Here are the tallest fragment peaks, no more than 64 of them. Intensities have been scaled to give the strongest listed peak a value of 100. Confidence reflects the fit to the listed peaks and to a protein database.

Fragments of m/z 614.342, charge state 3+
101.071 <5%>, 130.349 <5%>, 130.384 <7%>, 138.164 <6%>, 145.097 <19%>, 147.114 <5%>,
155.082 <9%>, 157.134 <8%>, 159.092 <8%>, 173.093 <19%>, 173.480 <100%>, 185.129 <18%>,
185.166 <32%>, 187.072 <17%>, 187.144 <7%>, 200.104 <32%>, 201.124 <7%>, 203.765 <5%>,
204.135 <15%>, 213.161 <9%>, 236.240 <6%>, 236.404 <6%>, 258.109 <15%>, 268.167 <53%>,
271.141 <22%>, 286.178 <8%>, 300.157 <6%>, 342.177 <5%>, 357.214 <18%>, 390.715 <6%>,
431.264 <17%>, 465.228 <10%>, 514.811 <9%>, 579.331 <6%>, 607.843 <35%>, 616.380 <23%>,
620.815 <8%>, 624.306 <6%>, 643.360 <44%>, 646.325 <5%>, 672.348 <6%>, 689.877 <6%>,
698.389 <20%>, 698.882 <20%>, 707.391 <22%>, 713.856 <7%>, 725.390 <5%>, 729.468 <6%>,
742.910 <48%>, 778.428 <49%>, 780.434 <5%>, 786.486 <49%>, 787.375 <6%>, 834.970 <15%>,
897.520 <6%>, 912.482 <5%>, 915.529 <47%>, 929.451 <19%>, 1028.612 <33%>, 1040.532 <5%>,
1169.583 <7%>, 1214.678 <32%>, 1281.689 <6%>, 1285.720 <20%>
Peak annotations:
147.114 → y1 +K
431.264 → y4 +GQV
616.380 → y5 +K[+57.0215]
729.468 → y6 +L
786.486 → y7 +G
915.529 → y8 +E
1028.612 → y9 +I
514.811 → y9(2+)
579.331 → y10(2+) +E
1214.678 → y11 +G
607.843 → y11(2+)
1285.720 → y12 +A
643.360 → y12(2+)
707.391 → y13(2+) +Q
742.910 → y14(2+) +A
778.428 → y15(2+) +A
834.970 → y16(2+) +I
173.093 → b2 +AT
286.178 → b3 +I
357.214 → b4 +A
897.520 → y8-H2O
698.389 → y13-H2O(2+)
698.882 → y13-NH3(2+)
155.082 → b2-H2O
268.167 → b3-H2O
725.390 → b15-H2O(2+)
145.097 → a2
157.134 → IA-CO internal
185.129 → IA internal
187.072 → GE internal
200.104 → AQ internal
258.109 → AGE internal
271.141 → AAQ internal
300.157 → GEI internal
342.177 → AAQA internal
101.071 → imm(Q)
Rank 1: ATIAAQAGEIEGLK[+57.0215]GQVK 70% / ATIAAQAGEIEGLKGQVK[+57.0215] 5%
Same sequence; the site is what is uncertain.

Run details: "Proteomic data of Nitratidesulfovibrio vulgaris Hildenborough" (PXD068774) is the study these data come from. The sample was taken from Nitratidesulfovibrio vulgaris str. Hildenborough. The study examines how the sulfonamide antibiotic sulfamethoxazole (SMX) affects the physiology and proteome of the sulfate-reducing bacterium Nitratidesulfovibrio vulgaris Hildenborough, which transforms SMX anaerobically. Triplicate cultures grown on hydrogen plus acetate with sulfate, with or without 100 µM SMX, and SMX cultures grown with lactate and sulfate were harvested in stationary phase for label-free shotgun proteomics. Experimental condition: strain: Hildenborough DSM 644; material: whole cell pellet; treatment: no sulfamethoxazole; dose: 0 µM; medium: hydrogen, acetate, sulfate; time: day 31, late stationary phase; extract: tryptic digest of crude extract. The protein sample was treated with trypsin for digestion. Mass spectrometer Orbitrap Fusion, fragmentation HCD.